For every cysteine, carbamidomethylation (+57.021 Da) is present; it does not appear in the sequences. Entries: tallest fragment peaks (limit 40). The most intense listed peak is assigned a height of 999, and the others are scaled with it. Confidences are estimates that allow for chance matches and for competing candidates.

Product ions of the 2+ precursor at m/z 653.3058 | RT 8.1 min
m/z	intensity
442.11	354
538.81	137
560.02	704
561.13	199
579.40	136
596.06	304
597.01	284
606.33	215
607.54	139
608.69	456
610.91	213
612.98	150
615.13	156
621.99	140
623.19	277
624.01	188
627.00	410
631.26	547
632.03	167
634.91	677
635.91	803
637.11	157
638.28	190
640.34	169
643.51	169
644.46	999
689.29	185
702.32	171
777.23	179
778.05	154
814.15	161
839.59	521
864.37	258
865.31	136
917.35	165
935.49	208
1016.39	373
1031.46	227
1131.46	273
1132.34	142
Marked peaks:
ion	m/z
y7	777.23
y8	864.37
b4	442.11
b10	1016.39
b11	1131.46
prec-H2O²⁺	644.46
y8+i	865.31
b11+i	1132.34
Peptide call: GLRDSPSSSEDR [0.90]
Theoretical neutral mass: 1304.5957 Da; Mass error: +1.1 ppm; Bond coverage: 4 of 11; Protein: Torsin-1A-interacting protein 1 (Tor1aip1, Q921T2); Position in protein: 147-158; Protein's organism: Mus musculus; Precursor neutral mass: 1304.597 Da; Order not fixed by the main ion series: G1-D4, P6-E10

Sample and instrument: The sample under study is from Mus musculus. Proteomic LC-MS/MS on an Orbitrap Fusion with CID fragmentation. Experimental condition: material: pulmonary artery smooth muscle cells; genotype: BMPR2 mutant, PERK conditional knockout; treatment: hypoxia. Proteins were proteolysed with trypsin. Acquisition was done on Orbitrap Fusion ETD. Fragment tolerance: 0.5 m/z.